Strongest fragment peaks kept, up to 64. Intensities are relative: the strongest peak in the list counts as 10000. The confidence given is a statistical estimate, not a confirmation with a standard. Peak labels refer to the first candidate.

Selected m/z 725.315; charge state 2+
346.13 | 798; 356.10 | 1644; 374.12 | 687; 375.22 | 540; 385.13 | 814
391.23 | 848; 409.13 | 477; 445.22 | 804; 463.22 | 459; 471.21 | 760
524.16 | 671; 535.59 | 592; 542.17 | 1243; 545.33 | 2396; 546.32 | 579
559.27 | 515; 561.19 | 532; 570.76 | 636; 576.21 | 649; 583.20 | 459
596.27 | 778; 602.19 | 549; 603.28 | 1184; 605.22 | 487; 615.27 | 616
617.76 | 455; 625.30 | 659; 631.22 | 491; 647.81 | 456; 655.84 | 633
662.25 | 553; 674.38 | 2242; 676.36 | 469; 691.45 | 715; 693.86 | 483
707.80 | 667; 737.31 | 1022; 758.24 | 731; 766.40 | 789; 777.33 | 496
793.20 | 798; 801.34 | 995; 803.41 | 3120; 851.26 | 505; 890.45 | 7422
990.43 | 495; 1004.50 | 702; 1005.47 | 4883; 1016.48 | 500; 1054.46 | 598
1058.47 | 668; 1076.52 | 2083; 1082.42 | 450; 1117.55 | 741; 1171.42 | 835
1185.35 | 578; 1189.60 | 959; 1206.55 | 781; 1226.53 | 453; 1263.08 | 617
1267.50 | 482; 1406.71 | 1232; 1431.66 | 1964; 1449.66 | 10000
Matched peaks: y3 +DLK = 375.22, y5 +GL = 545.33, y6 +E = 674.38, y7 +E = 803.41, y8 +S = 890.45, y9 +D = 1005.47, y10 +A = 1076.52, y11++ +E = 603.28, b3 +EDE = 374.12, b3-H2O = 356.10, b5-H2O = 542.17, b7-H2O = 758.24, a3 = 346.13
Hits:
#1 EDEADSEEGLDLK | 0.99
PTMs: none
Intensity explained: 40%
Backbone bonds with an ion: 8 of 12
Termini: one end was not made by the enzyme
Order not fixed by the main ion series: E1-D2, G9-L10, D11-K13

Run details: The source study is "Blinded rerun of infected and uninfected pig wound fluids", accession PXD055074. The sample was taken from Sus scrofa domesticus. Sample conditions: material: wound fluid from dressing; time: 24 hours post infection (day 1); extract: endogenous peptides (30 kDa filtrate). The digesting enzyme was trypsin. The instrument in this experiment was timsTOF HT.